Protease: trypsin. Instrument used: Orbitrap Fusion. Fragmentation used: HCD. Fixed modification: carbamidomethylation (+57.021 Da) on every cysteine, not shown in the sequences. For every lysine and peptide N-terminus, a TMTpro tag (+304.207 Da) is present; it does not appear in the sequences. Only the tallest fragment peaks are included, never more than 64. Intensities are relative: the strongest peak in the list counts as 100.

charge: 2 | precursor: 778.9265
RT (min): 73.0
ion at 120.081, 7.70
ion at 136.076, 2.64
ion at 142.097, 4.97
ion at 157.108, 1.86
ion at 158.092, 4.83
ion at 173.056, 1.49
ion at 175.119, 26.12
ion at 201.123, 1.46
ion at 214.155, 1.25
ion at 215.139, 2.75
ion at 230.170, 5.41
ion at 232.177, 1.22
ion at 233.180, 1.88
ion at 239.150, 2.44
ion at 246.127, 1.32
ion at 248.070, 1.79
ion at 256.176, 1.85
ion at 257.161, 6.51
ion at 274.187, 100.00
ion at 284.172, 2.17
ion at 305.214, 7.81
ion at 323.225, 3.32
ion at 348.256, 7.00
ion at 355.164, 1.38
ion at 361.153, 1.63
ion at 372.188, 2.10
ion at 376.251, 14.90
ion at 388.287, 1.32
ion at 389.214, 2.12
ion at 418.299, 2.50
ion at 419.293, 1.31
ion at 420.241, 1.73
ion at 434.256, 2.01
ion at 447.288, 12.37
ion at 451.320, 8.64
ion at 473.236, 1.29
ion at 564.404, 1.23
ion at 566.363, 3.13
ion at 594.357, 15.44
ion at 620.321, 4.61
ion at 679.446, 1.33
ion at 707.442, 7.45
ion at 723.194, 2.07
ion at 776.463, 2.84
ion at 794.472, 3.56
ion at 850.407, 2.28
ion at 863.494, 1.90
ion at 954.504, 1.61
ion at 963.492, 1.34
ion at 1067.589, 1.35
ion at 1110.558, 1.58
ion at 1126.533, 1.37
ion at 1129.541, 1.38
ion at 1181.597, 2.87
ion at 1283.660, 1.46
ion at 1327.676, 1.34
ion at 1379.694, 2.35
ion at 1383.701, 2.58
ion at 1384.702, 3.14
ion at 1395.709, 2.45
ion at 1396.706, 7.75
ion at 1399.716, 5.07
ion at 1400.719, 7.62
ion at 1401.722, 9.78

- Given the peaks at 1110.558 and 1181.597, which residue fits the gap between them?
  The distance between the peaks is 71.039, which fits the residue mass of alanine (A), 71.037.

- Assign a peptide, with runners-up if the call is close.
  {"AAFLSCLTDVR": 0.99}

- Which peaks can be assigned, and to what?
  274.187 is y2, 175.119 is y1, 594.357 is b3, 376.251 is b1, 447.288 is b2, 305.214 is intact tag, 120.081 is imm(F), 707.442 is b4, 348.256 is a1, 257.161 is y2-NH3, 158.092 is y1-NH3, 794.472 is b5, 566.363 is a3, 1181.597 is y10, 776.463 is b5-H2O, 215.139 is internal LT, 850.407 is y7, 389.214 is y3, 372.188 is y3-NH3, 157.108 is y1-H2O, 256.176 is y2-H2O, 248.070 is internal SC, 361.153 is internal LSC, 954.504 is b6, 1110.558 is y9, 201.123 is internal LS, 1283.660 is b9, 1067.589 is b7, 963.492 is y8, 679.446 is a4, 419.293 is a2, 473.236 is y4-NH3

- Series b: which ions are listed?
  b1, b2, b3, b4, b5, b6, b7 and b9.

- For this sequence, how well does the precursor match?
  That is an error of +2.0 ppm, since the calculated m/z is 778.9249.